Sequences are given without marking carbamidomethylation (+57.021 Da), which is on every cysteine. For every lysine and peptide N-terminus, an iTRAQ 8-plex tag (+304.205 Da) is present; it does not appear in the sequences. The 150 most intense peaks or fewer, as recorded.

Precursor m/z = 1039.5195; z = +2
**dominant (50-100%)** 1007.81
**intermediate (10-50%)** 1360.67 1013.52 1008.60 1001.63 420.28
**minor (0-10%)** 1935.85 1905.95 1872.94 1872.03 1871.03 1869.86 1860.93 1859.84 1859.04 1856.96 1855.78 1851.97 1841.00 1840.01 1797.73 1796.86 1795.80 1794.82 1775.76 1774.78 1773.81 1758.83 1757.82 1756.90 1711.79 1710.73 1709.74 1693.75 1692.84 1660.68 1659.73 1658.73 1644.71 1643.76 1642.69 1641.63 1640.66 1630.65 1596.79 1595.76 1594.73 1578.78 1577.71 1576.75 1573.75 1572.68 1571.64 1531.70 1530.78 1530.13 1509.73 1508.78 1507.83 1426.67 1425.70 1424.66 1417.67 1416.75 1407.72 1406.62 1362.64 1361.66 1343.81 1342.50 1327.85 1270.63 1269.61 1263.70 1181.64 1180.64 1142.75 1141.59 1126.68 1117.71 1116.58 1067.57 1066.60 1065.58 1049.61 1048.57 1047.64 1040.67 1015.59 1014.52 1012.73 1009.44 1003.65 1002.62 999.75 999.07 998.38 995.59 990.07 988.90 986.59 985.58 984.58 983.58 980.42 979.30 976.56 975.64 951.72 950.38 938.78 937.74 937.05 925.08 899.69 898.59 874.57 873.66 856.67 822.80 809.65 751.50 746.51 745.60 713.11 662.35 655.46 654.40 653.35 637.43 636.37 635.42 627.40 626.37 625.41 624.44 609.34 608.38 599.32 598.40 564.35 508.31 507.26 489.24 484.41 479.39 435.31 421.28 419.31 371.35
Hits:
  DSFPFDQQFNILM(+15.99)R: near certain, 99%
Formula: C87[13C]7H140N23[15N]O27S
Theoretical neutral mass: 2077.0246 Da
Error: -0.1 ppm
Matched intensity: 29%
Protein: Cytoplasmic linker associated protein 1 (Clasp1, F1LNQ9)
Position in protein: 1008-1021
Measured neutral mass: 2077.024 Da
Assigned peaks: 1065.58 (y8); 1424.66 (y11); 1658.73 (y13); 420.28 (b1); 507.26 (b2); 654.40 (b3); 1013.52 (b6); 1269.61 (b8); 1643.76 (b11); 489.24 (b2-H2O); 636.37 (b3-H2O); 626.37 (a3); 421.28 (b1 13C); 508.31 (b2 13C); 637.43 (b3-H2O 13C); 655.46 (b3 13C); 1014.52 (b6 13C); 1066.60 (y8 13C); 1270.63 (b8 13C); 1425.70 (y11 13C); 1644.71 (b11 13C); 1659.73 (y13 13C)

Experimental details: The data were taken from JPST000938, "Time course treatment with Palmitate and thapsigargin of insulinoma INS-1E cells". Biological source: Rattus rattus. Sample conditions: material: INS-1E insulinoma cells; strain: INS-1E. Enzyme: trypsin. The spectra come from LTQ Orbitrap Velos, and fragmentation was by CID. Fragment tolerance: 0.5 m/z.